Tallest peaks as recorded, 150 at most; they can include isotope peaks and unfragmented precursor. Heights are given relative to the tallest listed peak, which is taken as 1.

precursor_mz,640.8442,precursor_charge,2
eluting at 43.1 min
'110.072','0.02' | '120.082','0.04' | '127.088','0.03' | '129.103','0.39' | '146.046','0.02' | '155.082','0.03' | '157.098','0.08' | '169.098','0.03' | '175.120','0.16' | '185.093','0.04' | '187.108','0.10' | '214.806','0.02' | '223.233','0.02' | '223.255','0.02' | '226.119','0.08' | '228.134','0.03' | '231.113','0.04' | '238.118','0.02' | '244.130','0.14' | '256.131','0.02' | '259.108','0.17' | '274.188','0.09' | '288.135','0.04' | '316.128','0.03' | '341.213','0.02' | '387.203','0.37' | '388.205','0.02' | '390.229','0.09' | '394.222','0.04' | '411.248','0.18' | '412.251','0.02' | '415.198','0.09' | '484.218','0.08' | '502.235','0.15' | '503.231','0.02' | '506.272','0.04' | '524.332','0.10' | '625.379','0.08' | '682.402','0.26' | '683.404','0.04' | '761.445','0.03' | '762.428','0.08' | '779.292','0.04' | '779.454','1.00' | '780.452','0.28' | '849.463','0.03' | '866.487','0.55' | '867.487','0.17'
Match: [Gln->pyro-Glu]-QFGVSPGTIHVR [99%]
Mods: cyclisation to pyroglutamate on the N-terminus; Molecular formula: C58H89N17O16; Calculated mass: 1279.6673 Da; Precursor mass error: +5.1 ppm; Explained intensity: 96%; Cleavages seen: 10 of 11; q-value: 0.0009; Observed mass: 1279.674 Da
Explained peaks: [(110.072, "imm H"), (120.082, "imm F"), (127.088, "int(PG-CO)"), (129.103, "int(GV-CO)"), (155.082, "int(PG)"), (157.098, "int(GV)"), (169.098, "int(VS-H2O)"), (175.120, "y1"), (185.093, "int(SP)"), (187.108, "int(VS)"), (226.119, "int(GVS-H2O)"), (231.113, "a2"), (238.118, "int(PGT-H2O)"), (244.130, "int(GVS)"), (256.131, "int(PGT)"), (259.108, "b2"), (274.188, "y2"), (288.135, "a3"), (316.128, "b3"), (387.203, "a4"), (388.205, "a4 M+1"), (390.229, "y7++"), (394.222, "y3-NH3"), (411.248, "y3"), (412.251, "y3 M+1"), (415.198, "b4"), (484.218, "b5-H2O"), (502.235, "b5"), (506.272, "int(PGTIH)"), (524.332, "y4"), (625.379, "y5"), (682.402, "y6"), (683.404, "y6 M+1"), (761.445, "y7-H2O"), (762.428, "y7-NH3"), (779.454, "y7"), (780.452, "y7 M+1"), (849.463, "y8-NH3"), (866.487, "y8"), (867.487, "y8 M+1")]

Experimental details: Proteolysis was carried out with trypsin. Which fragmentation method? HCD.